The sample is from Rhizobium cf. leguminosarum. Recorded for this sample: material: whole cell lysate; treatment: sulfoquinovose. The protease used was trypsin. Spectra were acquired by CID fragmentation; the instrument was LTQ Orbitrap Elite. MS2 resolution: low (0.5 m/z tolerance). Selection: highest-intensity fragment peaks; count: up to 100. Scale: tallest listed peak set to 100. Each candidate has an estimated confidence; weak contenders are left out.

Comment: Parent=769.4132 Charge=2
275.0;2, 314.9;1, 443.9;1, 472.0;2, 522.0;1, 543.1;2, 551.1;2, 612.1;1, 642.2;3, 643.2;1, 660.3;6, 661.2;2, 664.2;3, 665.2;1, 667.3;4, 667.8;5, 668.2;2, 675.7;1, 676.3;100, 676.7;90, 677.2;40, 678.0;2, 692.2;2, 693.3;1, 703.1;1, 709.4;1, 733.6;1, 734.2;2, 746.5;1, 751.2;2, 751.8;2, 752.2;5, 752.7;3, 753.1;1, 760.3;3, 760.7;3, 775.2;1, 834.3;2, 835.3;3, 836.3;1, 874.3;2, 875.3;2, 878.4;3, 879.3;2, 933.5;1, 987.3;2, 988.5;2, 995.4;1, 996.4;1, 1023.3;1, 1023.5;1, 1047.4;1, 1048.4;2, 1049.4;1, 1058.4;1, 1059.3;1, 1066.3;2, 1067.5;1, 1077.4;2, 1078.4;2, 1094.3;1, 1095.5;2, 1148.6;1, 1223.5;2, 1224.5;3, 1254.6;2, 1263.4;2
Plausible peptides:
1) ADPPVAIVDGNVDKK | high, 99%
Modified residues: none | Formula: C67H112N18O23 | Monoisotopic mass: 1536.8148 Da | Mass error: -1.9 ppm | Cleavages seen: 4 of 14 | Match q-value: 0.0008 | Measured neutral mass: 1536.812 Da | Order taken from the database: A1-D2, P3-A6, V8-D9, G10-K15
Identified fragments:
* 676.3 = y_13^2
* 660.3 = y_6
* 667.3 = y_13-H2O^2
* 760.3 = precursor-H2O^2
* 664.2 = b_7
* 642.2 = y_6-H2O
* 878.4 = b_9
* 551.1 = b_6
* 661.2 = y_6 M+1
* 665.2 = b_7 M+1